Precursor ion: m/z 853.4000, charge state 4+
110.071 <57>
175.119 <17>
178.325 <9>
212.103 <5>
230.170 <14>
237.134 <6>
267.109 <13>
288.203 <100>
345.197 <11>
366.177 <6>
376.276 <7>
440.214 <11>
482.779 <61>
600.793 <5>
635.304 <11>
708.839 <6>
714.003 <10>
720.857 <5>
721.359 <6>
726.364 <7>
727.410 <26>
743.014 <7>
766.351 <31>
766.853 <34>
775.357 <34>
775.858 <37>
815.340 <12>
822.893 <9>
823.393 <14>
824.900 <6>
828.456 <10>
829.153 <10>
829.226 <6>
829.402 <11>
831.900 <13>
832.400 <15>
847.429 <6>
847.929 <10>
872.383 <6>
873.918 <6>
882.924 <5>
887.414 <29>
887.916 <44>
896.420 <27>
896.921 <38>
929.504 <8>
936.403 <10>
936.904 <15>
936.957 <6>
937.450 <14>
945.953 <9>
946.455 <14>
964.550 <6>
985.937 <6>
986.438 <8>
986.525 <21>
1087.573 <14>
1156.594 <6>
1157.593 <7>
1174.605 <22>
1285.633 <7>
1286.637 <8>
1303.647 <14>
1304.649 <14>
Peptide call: (tmt)-DK(tmt)FDSC(mmts)S(ph)FDLEVHESTGTTPNIDIR [moderate]; or (tmt)-DK(tmt)FDS(ph)C(mmts)SFDLEVHESTGTTPNIDIR [very low]
The doubt is over which residue is modified.
Peak assignments under the best match:
- 175.119: y1
- 288.203: y2
- 727.410: y6
- 828.456: y7
- 929.504: y8
- 986.525: y9
- 1087.573: y10
- 1174.605: y11
- 1303.647: y12
- 720.857: y13++
- 345.197: b1
- 964.550: b4
- 482.779: b4++
- 600.793: b6++
- 815.340: b9++
- 936.403: b11++
- 985.937: b12++
- 1156.594: y11-H2O
- 1285.633: y12-H2O
- 635.304: b7-H3PO4++
- 708.839: b8-H3PO4++
- 766.351: b9-H3PO4++
- 822.893: b10-H3PO4++
- 887.414: b11-H3PO4++
- 936.957: b12-H3PO4++
- 212.103: internal PN
- 237.134: internal VH
- 267.109: internal HE
- 366.177: internal EVH
- 440.214: internal PNID
- 110.071: H immonium
- 230.170: tag ion
- 721.359: y13++ iso1
- 766.853: b9-H3PO4++ iso1
- 823.393: b10-H3PO4++ iso1
- 887.916: b11-H3PO4++ iso1
- 936.904: b11++ iso1
- 986.438: b12++ iso1
- 1157.593: y11-H2O iso1
- 1286.637: y12-H2O iso1
- 1304.649: y12 iso1

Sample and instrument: The sample is from Mus musculus. Recorded for this sample: strain: C57BL/6J; material: quadriceps muscle; extract: TiO2 phosphopeptide enrichment (acetyl-lysine flow-through); sex: male; mixed groups: young, aged, aged + Corylin, pooled reference. Protein digestion was performed with trypsin. Spectrometer: Orbitrap Fusion Lumos.